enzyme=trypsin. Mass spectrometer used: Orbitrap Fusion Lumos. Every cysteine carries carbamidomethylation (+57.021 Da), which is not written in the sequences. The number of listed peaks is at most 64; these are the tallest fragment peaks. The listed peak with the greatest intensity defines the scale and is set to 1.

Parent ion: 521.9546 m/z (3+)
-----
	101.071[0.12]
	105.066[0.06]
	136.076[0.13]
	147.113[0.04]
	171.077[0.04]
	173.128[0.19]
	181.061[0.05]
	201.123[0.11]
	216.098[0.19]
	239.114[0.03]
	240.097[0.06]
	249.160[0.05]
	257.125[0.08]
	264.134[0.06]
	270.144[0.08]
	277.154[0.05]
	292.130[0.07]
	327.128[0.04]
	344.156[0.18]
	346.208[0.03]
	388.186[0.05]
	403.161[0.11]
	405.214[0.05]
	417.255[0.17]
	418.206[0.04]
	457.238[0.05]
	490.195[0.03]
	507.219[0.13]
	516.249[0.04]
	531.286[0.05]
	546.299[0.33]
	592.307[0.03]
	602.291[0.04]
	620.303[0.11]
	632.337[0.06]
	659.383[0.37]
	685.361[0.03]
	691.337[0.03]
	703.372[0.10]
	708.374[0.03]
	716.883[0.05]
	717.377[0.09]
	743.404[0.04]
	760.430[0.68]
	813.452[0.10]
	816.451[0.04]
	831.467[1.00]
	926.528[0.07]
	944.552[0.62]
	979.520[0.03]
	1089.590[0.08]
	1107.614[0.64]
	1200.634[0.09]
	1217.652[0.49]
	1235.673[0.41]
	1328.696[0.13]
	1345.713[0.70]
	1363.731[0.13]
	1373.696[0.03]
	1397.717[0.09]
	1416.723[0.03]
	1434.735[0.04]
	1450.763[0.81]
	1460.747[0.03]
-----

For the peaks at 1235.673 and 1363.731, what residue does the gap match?
A residue mass of 128.059, that of glutamine (Q), matches the observed gap of 128.058.

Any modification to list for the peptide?
No, nothing to report.

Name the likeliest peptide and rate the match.
1. ISQQYLATLENRK (confidence 0.99)

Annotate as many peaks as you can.
imm. Q (101.071), imm. Y (136.076), y1 (147.113), a2 (173.128), b2 (201.123), SQ internal (216.098), YL-28 internal (249.160), QQ internal (257.125), QY-28 internal (264.134), YL internal (277.154), QY internal (292.130), SQQ internal (344.156), QYL internal (405.214), y3 (417.255), b4 (457.238), SQQY internal (507.219), y4 (546.299), a5 (592.307), b5-18 (602.291), b5 (620.303), y5 (659.383), y12-18^2+ (716.883), y12-17^2+ (717.377), y6-17 (743.404), y6 (760.430), y7-18 (813.452), y7 (831.467), y8 (944.552), y9 (1107.614), y10-18 (1217.652), y10 (1235.673), y11-18 (1345.713), y11 (1363.731), y12 (1450.763)

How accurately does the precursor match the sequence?
Compared with the calculated m/z (521.9545), the error amounts to +0.2 ppm.

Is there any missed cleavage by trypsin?
1 missed: after R12.

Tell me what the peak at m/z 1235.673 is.
The identity of the m/z 1235.673 peak is y10: the last 10 residues (QYLATLENRK), charge 1+.